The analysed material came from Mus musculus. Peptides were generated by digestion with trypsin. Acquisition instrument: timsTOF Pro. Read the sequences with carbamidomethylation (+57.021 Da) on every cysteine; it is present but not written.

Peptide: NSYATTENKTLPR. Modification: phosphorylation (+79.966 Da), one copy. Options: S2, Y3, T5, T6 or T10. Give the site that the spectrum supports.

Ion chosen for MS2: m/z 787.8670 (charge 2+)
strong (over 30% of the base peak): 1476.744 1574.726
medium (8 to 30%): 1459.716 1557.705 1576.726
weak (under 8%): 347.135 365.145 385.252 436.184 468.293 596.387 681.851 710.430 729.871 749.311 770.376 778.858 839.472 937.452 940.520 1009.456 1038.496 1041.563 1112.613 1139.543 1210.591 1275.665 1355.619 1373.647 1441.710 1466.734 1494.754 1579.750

A fit to y7 at 937.452 and b9 at 1009.456 is obtained with T10 and not with T6. A fit to y7 at 937.452, b9 at 1009.456 and y8 at 1038.496 is obtained with T10 and not with T5. Compatible with b3 at 365.145, y9 at 1139.543 and y10 at 1210.591: T10. Not compatible: Y3. Modified at T10: NSYATTENKT[+79.9663]LPR.

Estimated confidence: 98%
Peak assignments: parent = 1574.73, y11-H3PO4 = 1275.67, y4-H3PO4 = 468.29, y11 = 1373.65, y10 = 1210.59, y9 = 1139.54, y9-H3PO4 = 1041.56, y10-H3PO4 = 1112.61, b3 = 365.15, y8 = 1038.50, y7-H3PO4 = 839.47, y8-H3PO4 = 940.52, y12-H3PO4²⁺ = 681.85, y6-H3PO4 = 710.43, y11-H2O = 1355.62, b4 = 436.18, b9 = 1009.46, y3 = 385.25, y5-H3PO4 = 596.39, y7 = 937.45, b3-H2O = 347.14, parent-H2O²⁺ = 778.86, b7-H2O = 749.31